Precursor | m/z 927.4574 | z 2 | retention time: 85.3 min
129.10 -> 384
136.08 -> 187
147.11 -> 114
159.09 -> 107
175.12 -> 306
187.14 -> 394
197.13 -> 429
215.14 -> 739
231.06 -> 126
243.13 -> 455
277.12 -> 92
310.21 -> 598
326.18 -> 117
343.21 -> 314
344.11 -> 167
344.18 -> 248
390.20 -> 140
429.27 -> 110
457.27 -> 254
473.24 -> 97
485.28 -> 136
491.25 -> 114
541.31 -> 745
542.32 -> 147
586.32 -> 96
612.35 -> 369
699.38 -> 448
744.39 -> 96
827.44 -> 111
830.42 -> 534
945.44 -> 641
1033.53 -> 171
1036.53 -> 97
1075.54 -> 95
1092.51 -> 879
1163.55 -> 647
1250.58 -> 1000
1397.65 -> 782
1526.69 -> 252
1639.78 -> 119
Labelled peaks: 175.12 [y1]; 187.14 [a2]; 197.13 [b2-H2O]; 215.14 [b2]; 243.13 [internal LE]; 277.12 [internal EF]; 310.21 [b3-H2O]; 343.21 [y3]; 344.18 [internal TLE]; 390.20 [internal LEF]; 429.27 [a4]; 457.27 [b4]; 491.25 [internal TLEF]; 541.31 [y5]; 586.32 [b5-H2O]; 612.35 [y6]; 699.38 [y7]; 744.39 [b7-H2O]; 830.42 [y8]; 945.44 [y9]; 1092.51 [y10]; 1163.55 [y11]; 1250.58 [y12]; 1397.65 [y13]; 1526.69 [y14]; 1639.78 [y15]
Proposed peptides: {"LTLEFSAFDMSAPTPAR": "confident, 99%"}
Formula: C83H128N20O26S
Monoisotopic mass: 1852.9029 Da
Explained intensity: 84%
Protein's organism: Homo sapiens
Observed mass: 1852.900 Da
Residues the ladder does not order: L1-T2, P13-T14, P15-A16

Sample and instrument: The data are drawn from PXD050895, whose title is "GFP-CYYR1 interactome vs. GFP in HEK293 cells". Species: Homo sapiens. The sample: strain: HEK293; material: cell lysate; extract: GFP-Trap affinity pull-down. The protease used was trypsin. Precursors were fragmented using HCD; instrument: Q Exactive HF-X.